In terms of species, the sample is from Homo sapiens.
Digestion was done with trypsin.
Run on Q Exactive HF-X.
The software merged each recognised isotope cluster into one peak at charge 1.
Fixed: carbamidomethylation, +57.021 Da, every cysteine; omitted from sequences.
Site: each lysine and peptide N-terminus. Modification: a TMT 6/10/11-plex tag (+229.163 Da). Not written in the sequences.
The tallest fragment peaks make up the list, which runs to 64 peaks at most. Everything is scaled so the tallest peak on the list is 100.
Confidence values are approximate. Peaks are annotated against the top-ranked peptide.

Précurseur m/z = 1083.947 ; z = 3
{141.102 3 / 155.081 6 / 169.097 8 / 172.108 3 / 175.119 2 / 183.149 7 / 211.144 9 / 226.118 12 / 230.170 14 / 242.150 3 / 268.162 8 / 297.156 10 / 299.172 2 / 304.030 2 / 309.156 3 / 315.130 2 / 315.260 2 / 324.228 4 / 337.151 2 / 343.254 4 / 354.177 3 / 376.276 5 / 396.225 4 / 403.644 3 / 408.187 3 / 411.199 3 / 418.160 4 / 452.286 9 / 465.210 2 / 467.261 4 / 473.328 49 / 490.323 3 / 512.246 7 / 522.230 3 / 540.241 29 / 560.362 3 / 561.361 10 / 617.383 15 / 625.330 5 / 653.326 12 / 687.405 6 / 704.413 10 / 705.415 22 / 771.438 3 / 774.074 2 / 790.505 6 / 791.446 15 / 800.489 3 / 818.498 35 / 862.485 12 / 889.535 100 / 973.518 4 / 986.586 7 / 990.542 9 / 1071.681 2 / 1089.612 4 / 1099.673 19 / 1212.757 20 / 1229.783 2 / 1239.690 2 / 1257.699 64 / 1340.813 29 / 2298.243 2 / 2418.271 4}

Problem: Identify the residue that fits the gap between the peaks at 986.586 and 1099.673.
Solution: Taking the difference yields 113.087, in agreement with leucine or isoleucine (L/I), residue mass 113.084.

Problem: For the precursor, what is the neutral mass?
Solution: The calculation (m/z − 1.00728) × 3 returns 3248.819 Da.

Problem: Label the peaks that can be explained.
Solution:
mz,ion
141.10,AP-CO internal
155.08,PG internal
169.10,AP internal
183.15,PL-CO internal
211.14,PL internal
226.12,QP internal
230.17,intact tag
242.15,LQ internal
297.16,PGAA internal
299.17,AVQ internal
315.13,AGGE internal
315.26,a1+
324.23,PLL internal
343.25,b1+
354.18,QPGA internal
376.28,y1+
396.23,y6++
411.20,PGAAGG internal
452.29,PLLQ internal
467.26,PAVQA internal
473.33,y2+
490.32,b2+
560.36,y3+
561.36,b3+
617.38,y4+
687.41,b5-H2O+
704.41,y5+
705.42,b5+
790.51,a6+
791.45,y6+
800.49,b6-H2O+
818.50,b6+
862.49,y7+
889.54,b7+
973.52,y8-NH3+
986.59,b8+
990.54,y8+
1071.68,a9+
1089.61,y9+
1099.67,b9+
1212.76,b10+
1239.69,y11-H2O+
1257.70,y11+
1340.81,b11+

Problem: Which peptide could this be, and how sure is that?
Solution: LFAGSLAPLLQPGAAGGEIPAVQASSGSPK
Certainty: 99%

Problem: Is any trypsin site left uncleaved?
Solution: None were missed.

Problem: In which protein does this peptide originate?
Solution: Transforming acidic coiled-coil-containing protein 2 (TACC2, O95359), residues 1286 to 1315.

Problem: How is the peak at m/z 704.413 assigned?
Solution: m/z 704.413 is labelled y5+, which refers to the last 5 residues (SGSPK), charge 1+.

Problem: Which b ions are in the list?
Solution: b1, b2, b3, b5, b6, b7, b8, b9, b10 and b11.